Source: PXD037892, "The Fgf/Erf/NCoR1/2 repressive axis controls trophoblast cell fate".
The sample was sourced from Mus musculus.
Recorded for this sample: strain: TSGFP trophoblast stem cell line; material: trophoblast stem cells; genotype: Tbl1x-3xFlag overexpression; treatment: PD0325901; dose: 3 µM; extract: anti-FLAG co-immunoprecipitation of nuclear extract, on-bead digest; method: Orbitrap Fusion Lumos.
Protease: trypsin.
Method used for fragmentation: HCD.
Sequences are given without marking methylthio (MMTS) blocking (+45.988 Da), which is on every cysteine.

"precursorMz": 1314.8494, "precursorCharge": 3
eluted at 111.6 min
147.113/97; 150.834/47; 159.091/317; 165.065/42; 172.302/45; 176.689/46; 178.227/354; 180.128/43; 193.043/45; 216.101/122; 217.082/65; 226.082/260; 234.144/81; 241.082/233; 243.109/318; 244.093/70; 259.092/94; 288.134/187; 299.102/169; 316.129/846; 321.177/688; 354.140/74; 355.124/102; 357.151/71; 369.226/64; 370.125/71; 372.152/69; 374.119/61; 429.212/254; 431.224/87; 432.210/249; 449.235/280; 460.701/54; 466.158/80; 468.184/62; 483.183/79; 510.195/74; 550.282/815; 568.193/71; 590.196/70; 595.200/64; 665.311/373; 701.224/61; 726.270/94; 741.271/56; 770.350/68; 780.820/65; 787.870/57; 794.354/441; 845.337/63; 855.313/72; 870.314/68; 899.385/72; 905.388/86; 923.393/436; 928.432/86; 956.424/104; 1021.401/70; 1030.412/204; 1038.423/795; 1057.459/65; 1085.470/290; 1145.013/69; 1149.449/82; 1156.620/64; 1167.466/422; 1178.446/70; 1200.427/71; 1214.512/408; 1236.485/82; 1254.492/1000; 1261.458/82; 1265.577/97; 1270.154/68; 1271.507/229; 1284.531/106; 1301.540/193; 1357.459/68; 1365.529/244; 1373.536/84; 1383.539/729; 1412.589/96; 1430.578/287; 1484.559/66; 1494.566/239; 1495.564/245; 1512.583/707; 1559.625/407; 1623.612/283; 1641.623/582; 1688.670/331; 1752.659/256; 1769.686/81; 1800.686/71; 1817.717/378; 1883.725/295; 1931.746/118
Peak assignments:
* 147.113 = y1 +K
* 234.144 = y2 +S
* 321.177 = y3 +S
* 449.235 = y4 +Q
* 550.282 = y5 +T
* 665.311 = y6 +D
* 794.354 = y7 +E
* 923.393 = y8 +E
* 1038.423 = y9 +D
* 1167.466 = y10 +E
* 1254.492 = y11 +S
* 1383.539 = y12 +E
* 1512.583 = y13 +E
* 1641.623 = y14 +E
* 1769.686 = y15 +Q
* 1883.725 = y16 +N
* 316.129 = b2 +WE
* 429.212 = b3 +L
* 956.424 = b7
* 1085.470 = b8 +E
* 1214.512 = b9 +E
* 1301.540 = b10 +S
* 1430.578 = b11 +E
* 1559.625 = b12 +E
* 1688.670 = b13 +E
* 1817.717 = b14 +E
* 1931.746 = b15 +N
* 1030.412 = b16^2 +Q
* 431.224 = y4-H2O
* 432.210 = y4-NH3
* 905.388 = y8-H2O
* 1021.401 = y9-NH3
* 1149.449 = y10-H2O
* 1236.485 = y11-H2O
* 1365.529 = y12-H2O
* 1494.566 = y13-H2O
* 1495.564 = y13-NH3
* 1623.612 = y14-H2O
* 1752.659 = y15-NH3
* 1800.686 = b14-NH3
* 1271.507 = b20-H2O^2
* 288.134 = a2
* 928.432 = a7
* 217.082 = ES internal
* 241.082 = EE-H2O internal
* 243.109 = NQ internal
* 244.093 = DQ internal
* 259.092 = EE internal
* 354.140 = ENQ-H2O internal
* 357.151 = NQN internal
* 372.152 = ENQ internal
* 374.119 = EDE internal
* 483.183 = HEES internal
* 510.195 = DQHE internal
* 159.091 = immonium W
Suggested sequence: WELFDQHEESEEEENQNQEEESEDEEDTQSSK - high
Elemental formula: C159H228N42O76; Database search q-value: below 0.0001; Order taken from the database: W1-E2, F4-H7